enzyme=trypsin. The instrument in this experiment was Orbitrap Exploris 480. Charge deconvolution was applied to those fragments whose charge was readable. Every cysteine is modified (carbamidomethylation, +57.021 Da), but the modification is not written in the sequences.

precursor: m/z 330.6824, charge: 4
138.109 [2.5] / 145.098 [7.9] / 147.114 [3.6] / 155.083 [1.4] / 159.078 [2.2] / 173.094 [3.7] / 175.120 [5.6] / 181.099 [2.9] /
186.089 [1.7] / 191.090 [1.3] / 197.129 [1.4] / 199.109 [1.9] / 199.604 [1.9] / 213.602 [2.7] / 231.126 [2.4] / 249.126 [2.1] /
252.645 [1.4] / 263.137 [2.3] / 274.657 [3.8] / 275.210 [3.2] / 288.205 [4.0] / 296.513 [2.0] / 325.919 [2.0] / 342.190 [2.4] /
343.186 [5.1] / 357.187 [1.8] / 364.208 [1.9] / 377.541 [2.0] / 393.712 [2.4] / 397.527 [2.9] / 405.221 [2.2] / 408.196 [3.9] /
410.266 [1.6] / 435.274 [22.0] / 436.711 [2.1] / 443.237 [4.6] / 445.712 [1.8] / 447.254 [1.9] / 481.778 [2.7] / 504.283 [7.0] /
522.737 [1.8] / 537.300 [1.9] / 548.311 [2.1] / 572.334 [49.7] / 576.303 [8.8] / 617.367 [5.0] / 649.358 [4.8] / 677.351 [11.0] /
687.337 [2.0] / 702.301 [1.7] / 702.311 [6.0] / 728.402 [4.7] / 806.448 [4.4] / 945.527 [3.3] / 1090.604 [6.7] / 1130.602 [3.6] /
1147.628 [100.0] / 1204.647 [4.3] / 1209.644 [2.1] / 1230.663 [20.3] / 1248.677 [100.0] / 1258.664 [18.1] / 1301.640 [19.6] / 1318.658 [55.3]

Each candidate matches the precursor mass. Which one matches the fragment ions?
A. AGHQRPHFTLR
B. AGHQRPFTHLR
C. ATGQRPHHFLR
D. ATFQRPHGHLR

C; ATGQRPHHFLR. Counting the matched b and y ions gives 3 for A, 3 for B, 11 for C and 5 for D.

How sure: 99%
Explained peaks: 1147.63 y9, 1248.68 y10, 572.33 y4, 435.27 y3, 1230.66 y10-H2O, 145.10 a2, 1090.60 y8, 175.12 y1, 443.24 int(TGQR), 806.45 y6, 288.21 y2, 173.09 b2, 1130.60 y9-NH3, 945.53 y7-NH3, 481.78 y7^2, 342.19 int(GQR), 159.08 int(TG), 249.13 b5-NH3^2, 364.21 y8^3, 186.09 int(GQ), 155.08 b2-H2O